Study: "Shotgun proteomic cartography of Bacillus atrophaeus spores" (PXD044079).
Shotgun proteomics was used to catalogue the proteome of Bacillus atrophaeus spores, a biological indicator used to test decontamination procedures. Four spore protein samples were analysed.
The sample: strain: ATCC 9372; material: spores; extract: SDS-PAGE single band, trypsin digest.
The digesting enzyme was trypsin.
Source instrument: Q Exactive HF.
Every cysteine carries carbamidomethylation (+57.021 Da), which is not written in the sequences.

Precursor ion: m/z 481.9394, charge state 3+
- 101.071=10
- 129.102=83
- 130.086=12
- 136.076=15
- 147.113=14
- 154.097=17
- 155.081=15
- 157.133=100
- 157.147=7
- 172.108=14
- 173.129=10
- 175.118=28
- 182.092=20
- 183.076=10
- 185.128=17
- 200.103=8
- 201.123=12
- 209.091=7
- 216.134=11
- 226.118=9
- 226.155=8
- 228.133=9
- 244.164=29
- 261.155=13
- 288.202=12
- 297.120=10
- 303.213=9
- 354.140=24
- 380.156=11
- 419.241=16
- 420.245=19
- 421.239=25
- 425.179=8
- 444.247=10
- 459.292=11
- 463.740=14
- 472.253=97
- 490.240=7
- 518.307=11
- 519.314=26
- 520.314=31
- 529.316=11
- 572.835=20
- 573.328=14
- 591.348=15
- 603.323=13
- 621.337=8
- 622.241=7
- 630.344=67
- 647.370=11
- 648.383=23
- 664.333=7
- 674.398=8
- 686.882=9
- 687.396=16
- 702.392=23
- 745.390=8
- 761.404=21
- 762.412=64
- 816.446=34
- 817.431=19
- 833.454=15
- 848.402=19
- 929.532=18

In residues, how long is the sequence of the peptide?
It contains 13 residues.

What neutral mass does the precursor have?
1442.796 Da, i.e. (m/z − 1.00728) × 3.

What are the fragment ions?
y1 +K = 147.113 | y2 +P = 244.164 | y4 +SK = 459.292 | y6 +EV = 687.396 | y7 +E = 816.446 | y8 +L = 929.532 | y9++ +K = 529.316 | y10++ +S = 572.835 | y11++ +D = 630.344 | y12++ +I = 686.882 | b2 +AI = 185.128 | y1-H2O = 129.102 | y1-NH3 = 130.086 | y2-H2O = 226.155 | y9-H2O++ = 520.314 | y11-H2O++ = 621.337 | a2 = 157.133 | internal IDSK = 444.247

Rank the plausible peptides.
AIDSKLEEVSKPK (high, 99%)

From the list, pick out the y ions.
y1, y2, y4, y6, y7, y8, y9, y10, y11 and y12.

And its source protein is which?
Glucokinase (BATR1942_10740, A0ABN3ZAU9), residues 49 to 61.

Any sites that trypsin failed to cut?
It contains 1, located after K5.